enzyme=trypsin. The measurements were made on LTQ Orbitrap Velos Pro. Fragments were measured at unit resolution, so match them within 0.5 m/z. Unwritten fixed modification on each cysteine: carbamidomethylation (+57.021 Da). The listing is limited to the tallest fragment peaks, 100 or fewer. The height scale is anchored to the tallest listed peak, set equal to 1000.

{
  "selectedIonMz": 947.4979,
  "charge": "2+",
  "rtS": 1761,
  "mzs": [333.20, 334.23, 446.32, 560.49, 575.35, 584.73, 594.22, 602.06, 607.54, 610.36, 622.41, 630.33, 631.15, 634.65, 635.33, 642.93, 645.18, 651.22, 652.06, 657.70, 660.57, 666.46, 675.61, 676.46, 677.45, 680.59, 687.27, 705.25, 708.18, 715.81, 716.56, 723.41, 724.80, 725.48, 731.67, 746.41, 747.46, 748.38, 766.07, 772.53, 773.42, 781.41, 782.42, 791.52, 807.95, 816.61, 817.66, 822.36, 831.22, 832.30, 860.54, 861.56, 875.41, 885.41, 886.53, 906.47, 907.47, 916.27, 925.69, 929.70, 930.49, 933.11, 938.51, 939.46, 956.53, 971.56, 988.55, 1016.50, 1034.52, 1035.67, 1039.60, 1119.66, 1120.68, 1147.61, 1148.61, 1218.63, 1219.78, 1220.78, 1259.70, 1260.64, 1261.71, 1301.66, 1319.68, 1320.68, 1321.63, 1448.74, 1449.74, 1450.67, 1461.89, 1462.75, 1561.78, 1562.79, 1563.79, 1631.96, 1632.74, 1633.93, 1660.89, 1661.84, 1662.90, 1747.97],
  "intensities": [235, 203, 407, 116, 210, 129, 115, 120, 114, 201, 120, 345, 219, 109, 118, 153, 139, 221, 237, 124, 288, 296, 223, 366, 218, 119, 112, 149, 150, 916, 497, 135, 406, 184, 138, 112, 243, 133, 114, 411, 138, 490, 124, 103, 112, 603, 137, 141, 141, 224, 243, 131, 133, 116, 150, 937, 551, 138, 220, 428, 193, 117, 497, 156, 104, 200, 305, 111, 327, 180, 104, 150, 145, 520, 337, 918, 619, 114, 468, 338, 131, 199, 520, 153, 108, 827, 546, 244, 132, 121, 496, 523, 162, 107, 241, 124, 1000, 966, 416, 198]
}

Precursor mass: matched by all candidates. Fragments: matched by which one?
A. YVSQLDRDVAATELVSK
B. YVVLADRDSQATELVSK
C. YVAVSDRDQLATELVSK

It is C, YVAVSDRDQLATELVSK.

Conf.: 0.99
What each peak is:
333.20 y3
334.23 b3
446.32 y4
575.35 y5
630.33 y11(2+)
635.33 b6
676.46 y6
731.67 y13(2+)
747.46 y7
748.38 y7+i
781.41 y14(2+) or b14(2+)
791.52 b7
816.61 y15(2+)
860.54 y8
861.56 y8+i
906.47 b8
907.47 b8+i
938.51 precursor-18(2+)
971.56 y9-17
988.55 y9
1016.50 b9-18
1034.52 b9
1035.67 b9+i
1147.61 b10
1148.61 b10+i
1218.63 b11
1219.78 b11+i
1259.70 y11
1260.64 y11+i
1301.66 b12-18
1319.68 b12
1320.68 b12+i
1448.74 b13
1449.74 b13+i
1461.89 y13
1462.75 y13+i
1561.78 b14
1562.79 b14+i
1631.96 y15
1660.89 b15
1661.84 b15+i
1747.97 b16